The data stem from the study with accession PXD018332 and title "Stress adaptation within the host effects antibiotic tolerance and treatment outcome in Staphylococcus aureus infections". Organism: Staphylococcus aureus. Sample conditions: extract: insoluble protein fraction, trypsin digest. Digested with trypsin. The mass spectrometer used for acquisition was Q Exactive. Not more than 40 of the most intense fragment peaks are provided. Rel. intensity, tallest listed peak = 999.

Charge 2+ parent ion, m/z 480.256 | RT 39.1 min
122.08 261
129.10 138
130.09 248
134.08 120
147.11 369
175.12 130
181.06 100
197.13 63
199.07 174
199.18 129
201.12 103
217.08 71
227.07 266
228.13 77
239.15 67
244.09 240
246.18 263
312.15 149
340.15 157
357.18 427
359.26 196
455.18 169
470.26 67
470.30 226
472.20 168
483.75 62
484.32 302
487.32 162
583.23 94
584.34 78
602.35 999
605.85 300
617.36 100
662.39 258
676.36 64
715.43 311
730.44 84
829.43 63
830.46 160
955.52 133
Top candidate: EDIDQLVK
Conf.: 99%
Mods: none
Molecular formula: C41H70N10O16
Share of listed intensity explained: 64%
Protein match: Carbamoyl phosphate synthase small chain (carA, P63729)
Neutral mass: 958.497 Da
Marked peaks:
ion	m/z
y1-H2O+	129.10
y1-NH3+	130.09
y1+	147.11
a2+	217.08
b2-H2O+	227.07
int. DQ	244.09
y2+	246.18
b3-H2O+	340.15
int. IDQ	357.18
y3+	359.26
b4-H2O+	455.18
int. IDQL	470.26
y4-NH3+	470.30
int. DIDQ	472.20
y4+	487.32
b5-H2O+	583.23
y5-H2O+	584.34
y5+	602.35
y6+	715.43
y7+	830.46